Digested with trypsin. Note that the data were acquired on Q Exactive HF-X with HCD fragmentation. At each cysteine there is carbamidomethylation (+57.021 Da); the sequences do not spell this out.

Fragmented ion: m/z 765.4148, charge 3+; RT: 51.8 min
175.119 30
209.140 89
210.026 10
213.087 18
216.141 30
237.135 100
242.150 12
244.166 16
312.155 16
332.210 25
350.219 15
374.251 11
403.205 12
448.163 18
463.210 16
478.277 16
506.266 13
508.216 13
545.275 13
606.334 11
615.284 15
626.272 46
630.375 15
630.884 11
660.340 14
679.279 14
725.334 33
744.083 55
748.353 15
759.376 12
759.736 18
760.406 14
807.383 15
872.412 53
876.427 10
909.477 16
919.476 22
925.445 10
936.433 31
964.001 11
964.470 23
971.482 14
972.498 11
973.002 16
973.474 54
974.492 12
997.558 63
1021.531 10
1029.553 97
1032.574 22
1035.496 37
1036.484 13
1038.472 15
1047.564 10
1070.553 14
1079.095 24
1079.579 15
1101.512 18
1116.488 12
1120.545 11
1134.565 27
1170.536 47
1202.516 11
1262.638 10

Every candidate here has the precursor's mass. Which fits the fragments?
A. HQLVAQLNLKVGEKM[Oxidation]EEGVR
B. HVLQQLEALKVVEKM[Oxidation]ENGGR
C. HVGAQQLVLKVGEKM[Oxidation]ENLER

B, sequence HVLQQLEALKVVEKM[Oxidation]ENGGR.

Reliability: very high
Annotated peaks: y(1) 175.12; a(2) 209.14; b(2) 237.14; int LQ 242.15; b(3)-H2O 332.21; b(3) 350.22; y(4) 403.21; b(4) 478.28; b(5) 606.33; y(6)-CH4SO 615.28; b(11) 2+ 630.38; y(6) 679.28; prec-CH4SO 3+ 744.08; prec-NH3 3+ 759.74; y(7) 807.38; y(8) 936.43; y(17)-H2O 2+ 964.00; y(17) 2+ 973.00; y(18)-CH4SO 2+ 997.56; y(18) 2+ 1029.55; b(9) 1032.57; y(9) 1035.50; y(10)-CH4SO 1070.55; y(19) 2+ 1079.10; y(10) 1134.57; y(11) 1262.64